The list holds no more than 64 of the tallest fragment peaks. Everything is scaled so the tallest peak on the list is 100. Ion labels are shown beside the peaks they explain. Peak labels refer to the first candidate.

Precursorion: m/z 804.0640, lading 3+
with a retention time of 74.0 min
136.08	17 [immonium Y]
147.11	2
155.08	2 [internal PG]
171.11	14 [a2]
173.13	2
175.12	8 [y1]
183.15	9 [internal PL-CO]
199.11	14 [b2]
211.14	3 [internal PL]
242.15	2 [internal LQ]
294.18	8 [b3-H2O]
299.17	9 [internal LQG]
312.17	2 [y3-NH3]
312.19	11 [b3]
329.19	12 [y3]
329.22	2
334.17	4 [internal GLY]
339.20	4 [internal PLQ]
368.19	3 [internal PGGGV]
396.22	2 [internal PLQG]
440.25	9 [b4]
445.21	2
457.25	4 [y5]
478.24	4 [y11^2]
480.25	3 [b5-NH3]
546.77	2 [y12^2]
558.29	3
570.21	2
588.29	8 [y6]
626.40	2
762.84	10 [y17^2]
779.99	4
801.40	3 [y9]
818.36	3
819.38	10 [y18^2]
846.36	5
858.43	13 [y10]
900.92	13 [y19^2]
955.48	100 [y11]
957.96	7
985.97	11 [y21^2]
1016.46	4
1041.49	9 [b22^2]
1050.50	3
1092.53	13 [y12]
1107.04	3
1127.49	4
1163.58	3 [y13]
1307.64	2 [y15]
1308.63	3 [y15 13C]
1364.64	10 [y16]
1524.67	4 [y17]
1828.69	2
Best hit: TPLQGLYLC[+57.0215]GSGAHPGGGVMGAPGR, very strong
Formula: C103H164N32O31S2
Calculated mass: 2409.1682 Da
Share of listed intensity explained: 88%
Bonds covered: 17 of 24
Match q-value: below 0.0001
Protein's organism: Cajanus cajan
Precursor neutral mass: 2409.170 Da
Residues whose order the peaks leave open: T1-P2, G5-L6, S11-G12, G17-V19, G21-A22, P23-G24

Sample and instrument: The sample was obtained from Cajanus cajan. Conditions of this sample: material: leaf. Digestion protease: trypsin. Spectra were acquired on Q Exactive HF.